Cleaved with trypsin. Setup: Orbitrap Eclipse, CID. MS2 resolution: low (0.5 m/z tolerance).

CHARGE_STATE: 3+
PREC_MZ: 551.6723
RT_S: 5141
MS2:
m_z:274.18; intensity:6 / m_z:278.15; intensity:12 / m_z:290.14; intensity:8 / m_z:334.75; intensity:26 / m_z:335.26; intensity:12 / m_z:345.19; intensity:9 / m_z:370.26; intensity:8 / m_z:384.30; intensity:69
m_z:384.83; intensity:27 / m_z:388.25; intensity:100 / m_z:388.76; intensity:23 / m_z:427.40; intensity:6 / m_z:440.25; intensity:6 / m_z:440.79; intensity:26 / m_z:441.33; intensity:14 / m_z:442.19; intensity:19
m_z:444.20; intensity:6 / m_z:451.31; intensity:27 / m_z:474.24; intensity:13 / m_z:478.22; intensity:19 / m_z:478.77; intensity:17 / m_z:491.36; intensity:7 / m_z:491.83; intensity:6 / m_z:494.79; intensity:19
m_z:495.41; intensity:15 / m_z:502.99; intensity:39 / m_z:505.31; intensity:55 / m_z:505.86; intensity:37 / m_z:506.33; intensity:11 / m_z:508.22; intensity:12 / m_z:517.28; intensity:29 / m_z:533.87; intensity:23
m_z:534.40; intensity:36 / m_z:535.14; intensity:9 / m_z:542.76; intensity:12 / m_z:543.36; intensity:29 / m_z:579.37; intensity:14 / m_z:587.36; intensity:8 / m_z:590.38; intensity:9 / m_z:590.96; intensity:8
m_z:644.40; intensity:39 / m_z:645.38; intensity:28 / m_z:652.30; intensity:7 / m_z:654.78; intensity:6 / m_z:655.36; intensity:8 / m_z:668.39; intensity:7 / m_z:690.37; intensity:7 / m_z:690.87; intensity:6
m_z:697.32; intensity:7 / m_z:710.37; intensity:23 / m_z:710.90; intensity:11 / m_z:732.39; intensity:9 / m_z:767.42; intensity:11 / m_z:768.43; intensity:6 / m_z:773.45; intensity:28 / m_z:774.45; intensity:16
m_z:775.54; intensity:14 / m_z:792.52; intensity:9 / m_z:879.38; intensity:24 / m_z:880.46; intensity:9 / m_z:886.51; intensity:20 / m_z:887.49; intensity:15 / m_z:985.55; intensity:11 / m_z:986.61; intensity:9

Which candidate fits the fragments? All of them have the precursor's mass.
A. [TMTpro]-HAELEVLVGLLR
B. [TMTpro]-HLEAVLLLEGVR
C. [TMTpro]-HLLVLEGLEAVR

[TMTpro]-HLLVLEGLEAVR, listed as C.

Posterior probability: 0.99
Assigned peaks: 274.18: y2, 334.75: b3++, 345.19: y3, 384.30: b4++, 440.79: b5++, 442.19: b1, 444.20: y8++, 474.24: y4, 505.31: b6++, 533.87: b7++, 587.36: y5, 590.38: b8++, 644.40: y6, 654.78: b9++, 668.39: b3, 690.37: b10++, 767.42: b4, 768.43: b4 iso1, 773.45: y7, 774.45: y7 iso1, 886.51: y8, 985.55: y9